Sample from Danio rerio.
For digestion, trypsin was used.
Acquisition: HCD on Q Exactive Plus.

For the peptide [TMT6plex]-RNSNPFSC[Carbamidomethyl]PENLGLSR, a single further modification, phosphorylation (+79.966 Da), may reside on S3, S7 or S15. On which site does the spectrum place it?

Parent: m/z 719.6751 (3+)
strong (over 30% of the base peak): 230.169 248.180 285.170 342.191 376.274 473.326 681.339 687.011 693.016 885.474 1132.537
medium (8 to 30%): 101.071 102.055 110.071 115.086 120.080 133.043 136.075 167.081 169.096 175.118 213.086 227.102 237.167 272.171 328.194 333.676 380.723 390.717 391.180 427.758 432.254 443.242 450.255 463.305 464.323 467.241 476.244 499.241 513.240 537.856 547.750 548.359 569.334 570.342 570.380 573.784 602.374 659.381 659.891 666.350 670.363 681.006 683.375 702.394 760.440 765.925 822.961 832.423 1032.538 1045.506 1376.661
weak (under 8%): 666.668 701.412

The ion evidence from b6²⁺ at 513.240, y10 at 1132.537 and y12 at 1376.661 matches a modified S3 and not a modification on S7. Modification at S3 explains y6 at 659.381, y8 at 885.474 and y10 at 1132.537; modification at S15 does not. The site is S3, and the peptide is written [TMT6plex]-RNS[Phospho]NPFSC[Carbamidomethyl]PENLGLSR.

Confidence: 99%
Explained peaks:
- imm(E), 102.055
- imm(F), 120.080
- imm(C(cam)), 133.043
- y1, 175.118
- tag ion, 230.169
- b3-H3PO4²⁺, 285.170
- b4-H3PO4²⁺, 342.191
- b5-H3PO4²⁺, 390.717
- b4²⁺, 391.180
- y4, 432.254
- y8²⁺, 443.242
- b6²⁺, 513.240
- b7-H2O²⁺, 547.750
- b3-H3PO4, 569.334
- y6, 659.381
- b4-H3PO4, 683.375
- p-H3PO4³⁺, 687.011
- y8, 885.474
- y9, 1045.506
- y10, 1132.537
- y12, 1376.661